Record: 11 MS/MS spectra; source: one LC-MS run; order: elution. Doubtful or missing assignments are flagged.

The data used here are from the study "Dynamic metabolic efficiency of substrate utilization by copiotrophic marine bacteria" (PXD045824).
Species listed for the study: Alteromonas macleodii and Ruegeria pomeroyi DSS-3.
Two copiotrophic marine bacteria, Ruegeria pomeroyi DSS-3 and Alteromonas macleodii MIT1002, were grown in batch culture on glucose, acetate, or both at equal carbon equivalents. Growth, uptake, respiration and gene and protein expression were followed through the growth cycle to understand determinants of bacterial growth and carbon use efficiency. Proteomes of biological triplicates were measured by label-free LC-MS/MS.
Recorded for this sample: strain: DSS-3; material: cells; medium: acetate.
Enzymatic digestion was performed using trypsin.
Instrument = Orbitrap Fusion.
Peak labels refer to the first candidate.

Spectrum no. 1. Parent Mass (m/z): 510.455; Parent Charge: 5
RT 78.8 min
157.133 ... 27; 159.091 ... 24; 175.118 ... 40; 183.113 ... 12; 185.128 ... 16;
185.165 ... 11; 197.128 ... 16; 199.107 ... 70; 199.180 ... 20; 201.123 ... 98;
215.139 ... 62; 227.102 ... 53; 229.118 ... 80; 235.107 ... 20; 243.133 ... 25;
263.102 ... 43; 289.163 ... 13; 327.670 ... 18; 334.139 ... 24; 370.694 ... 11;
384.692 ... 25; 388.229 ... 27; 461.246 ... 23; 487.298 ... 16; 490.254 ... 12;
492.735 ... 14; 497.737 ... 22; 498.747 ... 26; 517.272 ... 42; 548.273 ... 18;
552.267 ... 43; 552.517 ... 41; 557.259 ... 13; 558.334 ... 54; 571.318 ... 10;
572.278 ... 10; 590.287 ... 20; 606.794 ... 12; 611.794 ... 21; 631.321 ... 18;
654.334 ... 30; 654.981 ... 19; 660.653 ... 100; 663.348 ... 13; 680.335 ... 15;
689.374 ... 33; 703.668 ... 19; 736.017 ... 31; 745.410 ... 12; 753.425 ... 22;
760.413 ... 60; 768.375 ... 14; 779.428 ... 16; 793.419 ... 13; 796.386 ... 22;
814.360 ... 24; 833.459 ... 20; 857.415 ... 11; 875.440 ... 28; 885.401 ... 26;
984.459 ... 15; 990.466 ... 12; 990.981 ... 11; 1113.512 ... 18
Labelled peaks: 175.12 [y1 +R]; 289.16 [y2 +N]; 388.23 [y3 +V]; 517.27 [y4 +E]; 654.33 [y5 +H]; 327.67 [y5^2]; 814.36 [y6 +C(cam)]; 885.40 [y7 +A]; 984.46 [y8 +V]; 492.74 [y8^2]; 1113.51 [y9 +E]; 557.26 [y9^2]; 606.79 [y10^2 +V]; 990.47 [y16^2]; 660.65 [y16^3]; 703.67 [y17^3 +E]; 736.02 [y18^3 +P]; 229.12 [b2 +VE]; 201.12 [a2]; 631.32 [int PVRYD]; 768.38 [int PVRYDH]
Top hit: VELPEPVRYDHVEVAC(cam)HEVNR isolated at M+1, very likely

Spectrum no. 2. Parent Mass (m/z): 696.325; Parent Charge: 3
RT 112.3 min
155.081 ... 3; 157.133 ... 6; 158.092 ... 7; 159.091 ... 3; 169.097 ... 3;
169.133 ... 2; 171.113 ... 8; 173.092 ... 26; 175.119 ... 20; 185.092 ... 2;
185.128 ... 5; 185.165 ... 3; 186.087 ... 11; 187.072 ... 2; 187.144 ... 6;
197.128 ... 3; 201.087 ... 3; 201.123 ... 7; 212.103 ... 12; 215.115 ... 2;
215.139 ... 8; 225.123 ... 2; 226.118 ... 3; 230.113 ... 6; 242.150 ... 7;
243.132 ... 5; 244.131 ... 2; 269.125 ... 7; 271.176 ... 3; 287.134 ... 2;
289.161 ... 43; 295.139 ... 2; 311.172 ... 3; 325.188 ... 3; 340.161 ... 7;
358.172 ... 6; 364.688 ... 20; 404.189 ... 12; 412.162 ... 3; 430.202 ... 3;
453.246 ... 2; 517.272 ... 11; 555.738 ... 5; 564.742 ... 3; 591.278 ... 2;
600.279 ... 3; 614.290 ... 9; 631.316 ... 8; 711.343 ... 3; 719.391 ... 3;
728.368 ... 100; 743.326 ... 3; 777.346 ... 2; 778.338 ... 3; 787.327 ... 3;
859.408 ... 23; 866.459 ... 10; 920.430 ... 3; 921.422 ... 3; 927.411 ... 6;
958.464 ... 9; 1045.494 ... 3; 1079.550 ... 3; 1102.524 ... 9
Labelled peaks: no assignments
Top hit: no confident match

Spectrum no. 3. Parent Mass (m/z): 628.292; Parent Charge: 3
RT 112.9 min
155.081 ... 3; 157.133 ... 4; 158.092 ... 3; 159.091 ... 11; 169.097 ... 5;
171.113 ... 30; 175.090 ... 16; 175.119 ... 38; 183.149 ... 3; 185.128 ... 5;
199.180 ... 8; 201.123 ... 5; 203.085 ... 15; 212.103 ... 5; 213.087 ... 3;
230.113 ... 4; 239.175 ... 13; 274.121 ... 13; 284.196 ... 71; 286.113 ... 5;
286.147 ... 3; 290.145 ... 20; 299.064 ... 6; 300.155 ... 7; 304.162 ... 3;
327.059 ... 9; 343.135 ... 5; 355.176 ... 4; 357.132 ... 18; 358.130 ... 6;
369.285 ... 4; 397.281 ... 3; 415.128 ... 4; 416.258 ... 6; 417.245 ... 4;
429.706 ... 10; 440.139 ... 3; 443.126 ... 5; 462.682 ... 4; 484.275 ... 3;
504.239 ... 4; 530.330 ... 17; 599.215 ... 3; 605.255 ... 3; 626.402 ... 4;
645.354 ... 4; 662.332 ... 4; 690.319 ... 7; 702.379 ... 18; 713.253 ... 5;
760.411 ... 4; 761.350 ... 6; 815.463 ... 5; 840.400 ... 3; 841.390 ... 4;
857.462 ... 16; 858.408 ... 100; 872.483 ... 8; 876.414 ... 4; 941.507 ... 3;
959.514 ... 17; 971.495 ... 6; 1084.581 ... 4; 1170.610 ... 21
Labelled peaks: no assignments
Top hit: no confident match
A peptide near this m/z would explain some peaks: GILIPAWVDDR/2 at m/z 627.85, with 171.11 [b2]; 175.12 [y1]; 284.20 [b3]; 290.15 [y2]; 397.28 [b4]; 504.24 [y4]; 690.32 [y5]; 858.41 [y7]; 971.50 [y8]; 1084.58 [y9]

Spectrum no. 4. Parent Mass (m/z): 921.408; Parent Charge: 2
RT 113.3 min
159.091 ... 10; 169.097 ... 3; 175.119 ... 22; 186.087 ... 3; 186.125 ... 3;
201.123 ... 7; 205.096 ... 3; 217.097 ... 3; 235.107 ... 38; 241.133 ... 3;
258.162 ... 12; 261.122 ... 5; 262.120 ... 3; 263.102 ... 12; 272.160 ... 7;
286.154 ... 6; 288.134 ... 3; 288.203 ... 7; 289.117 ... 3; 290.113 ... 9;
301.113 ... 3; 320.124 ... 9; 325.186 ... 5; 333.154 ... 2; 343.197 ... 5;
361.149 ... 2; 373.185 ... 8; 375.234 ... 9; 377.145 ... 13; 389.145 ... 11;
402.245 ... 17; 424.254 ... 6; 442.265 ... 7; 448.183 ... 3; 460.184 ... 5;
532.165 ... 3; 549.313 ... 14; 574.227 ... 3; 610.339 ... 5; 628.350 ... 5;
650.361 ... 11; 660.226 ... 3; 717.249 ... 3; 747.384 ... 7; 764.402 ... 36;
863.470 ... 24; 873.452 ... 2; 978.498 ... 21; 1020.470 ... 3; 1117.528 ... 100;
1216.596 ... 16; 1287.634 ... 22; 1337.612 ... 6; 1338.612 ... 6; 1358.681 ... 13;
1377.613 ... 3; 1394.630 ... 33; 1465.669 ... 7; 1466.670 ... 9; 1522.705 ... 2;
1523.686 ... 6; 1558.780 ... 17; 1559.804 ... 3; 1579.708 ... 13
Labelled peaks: no assignments
Top hit: unassigned

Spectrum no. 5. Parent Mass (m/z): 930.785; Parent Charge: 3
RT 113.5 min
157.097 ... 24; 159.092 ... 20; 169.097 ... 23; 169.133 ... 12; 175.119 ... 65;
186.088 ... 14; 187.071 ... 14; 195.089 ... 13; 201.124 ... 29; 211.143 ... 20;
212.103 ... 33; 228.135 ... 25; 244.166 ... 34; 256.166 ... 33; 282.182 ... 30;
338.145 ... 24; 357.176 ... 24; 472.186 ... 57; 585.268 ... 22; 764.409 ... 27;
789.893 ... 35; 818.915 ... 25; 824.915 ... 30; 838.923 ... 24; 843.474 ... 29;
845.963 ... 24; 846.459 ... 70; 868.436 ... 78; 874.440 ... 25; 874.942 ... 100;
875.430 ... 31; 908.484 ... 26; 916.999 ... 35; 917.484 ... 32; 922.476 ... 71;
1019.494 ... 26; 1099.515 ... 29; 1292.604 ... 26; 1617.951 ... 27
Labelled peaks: no assignments
Top hit: none found

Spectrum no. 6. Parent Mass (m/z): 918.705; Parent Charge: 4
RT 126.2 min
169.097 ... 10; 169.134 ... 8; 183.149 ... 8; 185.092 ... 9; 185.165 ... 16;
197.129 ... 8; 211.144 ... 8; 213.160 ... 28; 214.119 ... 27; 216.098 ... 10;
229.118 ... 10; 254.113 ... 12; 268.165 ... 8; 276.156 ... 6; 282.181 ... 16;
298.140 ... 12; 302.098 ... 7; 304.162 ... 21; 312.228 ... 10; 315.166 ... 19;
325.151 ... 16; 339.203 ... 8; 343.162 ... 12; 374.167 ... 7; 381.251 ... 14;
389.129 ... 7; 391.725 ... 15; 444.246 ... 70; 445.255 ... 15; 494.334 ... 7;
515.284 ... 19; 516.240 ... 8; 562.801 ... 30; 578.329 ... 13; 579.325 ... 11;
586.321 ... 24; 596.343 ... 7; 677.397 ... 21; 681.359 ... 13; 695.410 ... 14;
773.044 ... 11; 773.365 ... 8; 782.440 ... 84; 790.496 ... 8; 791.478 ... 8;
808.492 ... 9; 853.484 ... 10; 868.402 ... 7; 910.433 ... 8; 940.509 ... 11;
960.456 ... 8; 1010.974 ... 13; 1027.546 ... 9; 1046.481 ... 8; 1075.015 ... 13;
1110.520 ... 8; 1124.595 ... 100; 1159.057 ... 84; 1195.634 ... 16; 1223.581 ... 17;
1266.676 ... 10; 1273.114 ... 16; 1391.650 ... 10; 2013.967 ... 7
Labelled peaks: no assignments
Top hit: not identified

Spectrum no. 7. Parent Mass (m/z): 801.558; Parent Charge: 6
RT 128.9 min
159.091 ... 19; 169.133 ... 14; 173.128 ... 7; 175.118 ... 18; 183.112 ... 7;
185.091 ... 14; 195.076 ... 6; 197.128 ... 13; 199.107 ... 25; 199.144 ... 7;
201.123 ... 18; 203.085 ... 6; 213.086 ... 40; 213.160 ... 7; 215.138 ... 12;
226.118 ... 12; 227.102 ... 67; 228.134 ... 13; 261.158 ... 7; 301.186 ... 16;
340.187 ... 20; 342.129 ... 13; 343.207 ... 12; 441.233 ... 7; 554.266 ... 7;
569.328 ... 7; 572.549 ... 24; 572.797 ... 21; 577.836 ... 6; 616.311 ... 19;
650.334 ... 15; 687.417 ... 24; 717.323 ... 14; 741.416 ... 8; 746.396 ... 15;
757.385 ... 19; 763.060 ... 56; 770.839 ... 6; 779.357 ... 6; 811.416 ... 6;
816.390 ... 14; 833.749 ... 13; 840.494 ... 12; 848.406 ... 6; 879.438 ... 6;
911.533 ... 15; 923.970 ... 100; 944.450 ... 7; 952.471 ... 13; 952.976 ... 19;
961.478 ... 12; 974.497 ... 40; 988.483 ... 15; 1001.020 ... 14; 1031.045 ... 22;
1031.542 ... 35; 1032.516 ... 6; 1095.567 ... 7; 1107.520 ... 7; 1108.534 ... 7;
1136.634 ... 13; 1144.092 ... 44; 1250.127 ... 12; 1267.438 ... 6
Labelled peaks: no assignments
Top hit: unidentified

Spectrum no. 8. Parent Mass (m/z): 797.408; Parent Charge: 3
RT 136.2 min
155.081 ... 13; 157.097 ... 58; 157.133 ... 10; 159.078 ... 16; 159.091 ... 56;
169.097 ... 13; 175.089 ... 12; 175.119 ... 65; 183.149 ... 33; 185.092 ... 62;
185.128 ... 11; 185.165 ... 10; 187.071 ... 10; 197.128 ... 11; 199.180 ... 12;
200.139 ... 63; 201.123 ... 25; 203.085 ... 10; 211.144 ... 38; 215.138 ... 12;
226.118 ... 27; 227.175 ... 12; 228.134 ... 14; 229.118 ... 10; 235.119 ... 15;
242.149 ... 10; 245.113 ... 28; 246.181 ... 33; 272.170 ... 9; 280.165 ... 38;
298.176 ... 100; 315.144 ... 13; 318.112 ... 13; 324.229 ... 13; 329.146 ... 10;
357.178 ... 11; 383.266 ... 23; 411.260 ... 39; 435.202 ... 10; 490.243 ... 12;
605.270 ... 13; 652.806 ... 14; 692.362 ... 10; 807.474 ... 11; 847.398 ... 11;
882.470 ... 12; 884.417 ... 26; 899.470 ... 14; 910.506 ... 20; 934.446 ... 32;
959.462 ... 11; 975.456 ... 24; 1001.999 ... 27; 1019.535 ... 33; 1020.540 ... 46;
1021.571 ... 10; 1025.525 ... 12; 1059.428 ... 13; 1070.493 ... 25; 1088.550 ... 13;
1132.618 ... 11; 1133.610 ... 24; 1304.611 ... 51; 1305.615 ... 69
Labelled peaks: 246.18 [y2 +VK]; 884.42 [y8]; 1070.49 [y9 +W]; 1304.61 [y11 +PH]; 652.81 [y11^2]; 185.09 [b2 +SP]; 298.18 [b3 +L]; 411.26 [b4 +L]; 280.17 [b3-H2O]; 157.10 [a2]; 383.27 [a4]; 324.23 [int PLL]; 435.20 [int TFW]; 159.09 [imm. W]; 1305.62 [y11 isotope]
Top hit: SPLLITFWQPHWAMSAYDVK, very likely

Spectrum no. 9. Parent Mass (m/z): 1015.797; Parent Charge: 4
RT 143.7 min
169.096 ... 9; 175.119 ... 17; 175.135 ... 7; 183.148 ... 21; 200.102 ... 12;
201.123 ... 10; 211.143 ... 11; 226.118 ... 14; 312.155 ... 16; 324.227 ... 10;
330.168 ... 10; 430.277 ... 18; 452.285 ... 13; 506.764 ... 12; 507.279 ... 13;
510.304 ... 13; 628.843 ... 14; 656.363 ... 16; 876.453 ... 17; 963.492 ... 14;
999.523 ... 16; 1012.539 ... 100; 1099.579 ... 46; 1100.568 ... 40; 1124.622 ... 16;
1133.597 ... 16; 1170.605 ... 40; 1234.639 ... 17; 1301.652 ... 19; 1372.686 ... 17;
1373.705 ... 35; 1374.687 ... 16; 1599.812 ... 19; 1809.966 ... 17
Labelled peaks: no assignments
Top hit: unassigned

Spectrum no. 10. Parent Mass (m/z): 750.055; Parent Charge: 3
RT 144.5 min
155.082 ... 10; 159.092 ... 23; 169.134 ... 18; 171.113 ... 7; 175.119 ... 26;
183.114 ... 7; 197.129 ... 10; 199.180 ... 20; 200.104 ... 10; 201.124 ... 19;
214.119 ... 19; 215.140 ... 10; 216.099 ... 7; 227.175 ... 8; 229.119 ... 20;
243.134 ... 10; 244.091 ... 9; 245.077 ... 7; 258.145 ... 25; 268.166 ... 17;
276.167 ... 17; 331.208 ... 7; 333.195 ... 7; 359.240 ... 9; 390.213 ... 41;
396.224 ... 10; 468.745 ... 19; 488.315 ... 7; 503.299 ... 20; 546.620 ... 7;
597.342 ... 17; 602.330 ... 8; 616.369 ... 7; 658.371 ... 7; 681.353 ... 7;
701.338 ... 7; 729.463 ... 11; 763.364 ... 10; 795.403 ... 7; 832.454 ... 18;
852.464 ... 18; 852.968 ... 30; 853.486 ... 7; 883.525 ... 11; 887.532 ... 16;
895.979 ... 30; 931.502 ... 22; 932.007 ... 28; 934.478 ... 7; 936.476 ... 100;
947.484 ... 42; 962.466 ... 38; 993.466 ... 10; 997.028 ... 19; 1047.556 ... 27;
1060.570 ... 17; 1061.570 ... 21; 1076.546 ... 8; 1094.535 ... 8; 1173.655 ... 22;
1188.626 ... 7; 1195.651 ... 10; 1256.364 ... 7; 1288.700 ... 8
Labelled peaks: no assignments
Top hit: no peptide assigned

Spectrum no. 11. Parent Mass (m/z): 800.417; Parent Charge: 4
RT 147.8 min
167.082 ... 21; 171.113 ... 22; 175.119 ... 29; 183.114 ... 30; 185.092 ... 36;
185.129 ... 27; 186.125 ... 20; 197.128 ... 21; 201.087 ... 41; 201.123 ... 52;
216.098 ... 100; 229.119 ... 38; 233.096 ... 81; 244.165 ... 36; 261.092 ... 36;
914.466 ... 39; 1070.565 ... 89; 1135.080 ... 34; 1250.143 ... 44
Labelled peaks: no assignments
Top hit: not identified